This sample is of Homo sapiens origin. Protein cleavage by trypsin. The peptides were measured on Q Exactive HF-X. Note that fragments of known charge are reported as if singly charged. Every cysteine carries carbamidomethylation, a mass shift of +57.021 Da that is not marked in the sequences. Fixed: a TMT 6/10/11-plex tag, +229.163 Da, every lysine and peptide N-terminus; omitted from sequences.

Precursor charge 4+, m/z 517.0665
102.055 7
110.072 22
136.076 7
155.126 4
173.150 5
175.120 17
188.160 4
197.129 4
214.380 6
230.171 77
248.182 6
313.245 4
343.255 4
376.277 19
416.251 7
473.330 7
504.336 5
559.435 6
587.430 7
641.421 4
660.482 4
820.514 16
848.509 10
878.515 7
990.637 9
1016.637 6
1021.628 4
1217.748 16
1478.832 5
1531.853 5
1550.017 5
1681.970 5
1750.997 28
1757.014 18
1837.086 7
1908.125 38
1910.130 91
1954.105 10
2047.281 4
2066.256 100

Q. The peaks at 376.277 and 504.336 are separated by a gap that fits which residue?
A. The two peaks differ by 128.059; this matches glutamine (Q), residue mass 128.059.

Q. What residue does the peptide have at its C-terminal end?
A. K (lysine).

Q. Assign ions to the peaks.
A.
ion	m/z
y1	376.277
y2	504.336
y4	1021.628
y6	1217.748
y8	1478.832
b1	587.430
b3	848.509
a1	559.435
a2	660.482
a3	820.514
whole tag	230.171

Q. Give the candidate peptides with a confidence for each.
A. KTCPVCKQK - 99%